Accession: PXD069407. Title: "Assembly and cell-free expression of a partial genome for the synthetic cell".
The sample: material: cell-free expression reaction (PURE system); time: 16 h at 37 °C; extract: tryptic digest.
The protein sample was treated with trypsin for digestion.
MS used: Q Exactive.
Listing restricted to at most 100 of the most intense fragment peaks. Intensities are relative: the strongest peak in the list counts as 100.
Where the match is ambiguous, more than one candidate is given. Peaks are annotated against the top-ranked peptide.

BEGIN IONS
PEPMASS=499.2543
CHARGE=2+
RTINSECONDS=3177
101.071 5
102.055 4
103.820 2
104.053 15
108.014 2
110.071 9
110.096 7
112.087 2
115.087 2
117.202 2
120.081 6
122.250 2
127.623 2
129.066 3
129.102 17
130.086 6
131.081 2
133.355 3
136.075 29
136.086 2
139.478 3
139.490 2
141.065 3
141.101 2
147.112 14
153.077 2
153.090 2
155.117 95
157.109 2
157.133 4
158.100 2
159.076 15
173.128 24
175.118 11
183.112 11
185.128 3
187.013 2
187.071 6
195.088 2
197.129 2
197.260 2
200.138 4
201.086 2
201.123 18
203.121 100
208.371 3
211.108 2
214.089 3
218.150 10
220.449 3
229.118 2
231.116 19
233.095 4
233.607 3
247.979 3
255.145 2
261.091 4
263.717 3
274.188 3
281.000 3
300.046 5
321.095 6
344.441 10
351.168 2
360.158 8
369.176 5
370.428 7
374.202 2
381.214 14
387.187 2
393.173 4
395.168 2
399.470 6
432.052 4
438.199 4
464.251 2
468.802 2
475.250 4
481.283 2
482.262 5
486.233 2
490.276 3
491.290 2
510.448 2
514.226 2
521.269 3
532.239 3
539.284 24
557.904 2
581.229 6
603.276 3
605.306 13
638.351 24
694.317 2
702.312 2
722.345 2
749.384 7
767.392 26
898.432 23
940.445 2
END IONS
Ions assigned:
147.112 → y1
218.150 → y2
381.214 → y3
482.262 → y4
539.284 → y5
638.351 → y6
767.392 → y7
898.432 → y8
231.116 → b2
360.158 → b3
129.102 → y1-H2O
130.086 → y1-NH3
200.138 → y2-H2O
201.123 → y2-NH3
464.251 → y4-H2O
521.269 → y5-H2O
749.384 → y7-H2O
203.121 → a2
131.081 → int GT-CO
141.065 → int GT-H2O
159.076 → int GT
211.108 → int EV-H2O
229.118 → int EV
233.095 → int ME-CO
261.091 → int ME
387.187 → int EVGT
102.055 → imm E
104.053 → imm M
136.075 → imm Y
Peptide candidates:
1) VMEVGTYAK - 99%
Modifications: none
Elemental formula: C44H72N10O14S
Precursor error: -1.0 ppm
Bond coverage: 8 of 8
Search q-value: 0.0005
Order not fixed by the main ion series: none